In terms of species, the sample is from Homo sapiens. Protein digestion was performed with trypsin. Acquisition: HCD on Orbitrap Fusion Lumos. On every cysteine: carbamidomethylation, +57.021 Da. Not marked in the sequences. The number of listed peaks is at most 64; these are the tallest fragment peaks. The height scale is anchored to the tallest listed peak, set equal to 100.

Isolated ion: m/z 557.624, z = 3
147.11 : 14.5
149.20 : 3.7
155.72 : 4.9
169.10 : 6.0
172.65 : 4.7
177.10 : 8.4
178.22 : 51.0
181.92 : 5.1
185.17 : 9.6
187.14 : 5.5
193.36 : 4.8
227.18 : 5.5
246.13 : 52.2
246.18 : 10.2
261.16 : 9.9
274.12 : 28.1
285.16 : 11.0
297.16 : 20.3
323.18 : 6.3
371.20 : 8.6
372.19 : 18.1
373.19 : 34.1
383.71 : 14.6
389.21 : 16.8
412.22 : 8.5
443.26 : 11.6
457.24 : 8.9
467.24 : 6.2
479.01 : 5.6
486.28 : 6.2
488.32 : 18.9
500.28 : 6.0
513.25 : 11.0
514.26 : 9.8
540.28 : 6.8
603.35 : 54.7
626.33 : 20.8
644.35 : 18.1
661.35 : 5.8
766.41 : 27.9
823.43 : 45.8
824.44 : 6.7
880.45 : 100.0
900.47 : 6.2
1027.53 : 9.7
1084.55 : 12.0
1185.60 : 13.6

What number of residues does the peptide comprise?
The peptide is 14 residues long.

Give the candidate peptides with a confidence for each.
CLVLTGFGGYDK(gg)VK, very high, 98%

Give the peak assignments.
y(1) +K (147.11); y(2) +V (246.18); y(3) +K(gg) (488.32); y(4) +D (603.35); y(5) +Y (766.41); y(5)++ (383.71); y(6) +G (823.43); y(6)++ (412.22); y(7) +G (880.45); y(8) +F (1027.53); y(8)++ (514.26); y(9) +G (1084.55); y(10) +T (1185.60); b(2) +CL (274.12); b(3) +V (373.19); b(4) +L (486.28); b(6) +TG (644.35); b(6)-H2O (626.33); a(2) (246.13); internal DK(gg)V (457.24)

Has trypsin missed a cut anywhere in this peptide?
Missed sites: 0.